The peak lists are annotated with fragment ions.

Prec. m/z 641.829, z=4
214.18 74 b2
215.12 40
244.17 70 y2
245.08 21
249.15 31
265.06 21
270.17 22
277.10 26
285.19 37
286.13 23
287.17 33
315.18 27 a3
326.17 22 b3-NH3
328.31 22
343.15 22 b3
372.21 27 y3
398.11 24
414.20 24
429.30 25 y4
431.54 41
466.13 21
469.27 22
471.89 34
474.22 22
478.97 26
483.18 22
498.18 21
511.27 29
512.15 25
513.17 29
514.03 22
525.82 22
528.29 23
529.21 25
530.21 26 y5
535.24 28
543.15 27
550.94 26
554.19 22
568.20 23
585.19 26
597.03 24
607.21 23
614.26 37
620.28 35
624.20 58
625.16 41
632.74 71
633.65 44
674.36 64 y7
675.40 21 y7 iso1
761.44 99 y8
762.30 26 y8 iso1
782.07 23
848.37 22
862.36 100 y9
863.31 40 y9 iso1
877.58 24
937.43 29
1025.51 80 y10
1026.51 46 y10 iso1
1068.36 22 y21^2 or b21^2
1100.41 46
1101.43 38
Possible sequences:
1. NVESSAGPHSLAYIIYTSGSTGKPK, 90%
Modified residues: none
Calculated mass: 2563.2918 Da
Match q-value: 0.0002
Protein's organism: Bacillus subtilis
Neutral mass: 2563.287 Da
Order not fixed by the main ion series: N1-V2, S4-I15, G19-S20, P24-K25

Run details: Organism(s): Bacillus subtilis subsp. subtilis NCIB 3610 = ATCC 6051 = DSM 10. Sample conditions: strain: NCIB 3610; material: pellicle biofilm cells; time: 28 h. Peptides were produced with trypsin as the protease. Which fragmentation method? HCD. Expect fragment mass errors of up to 0.5 m/z.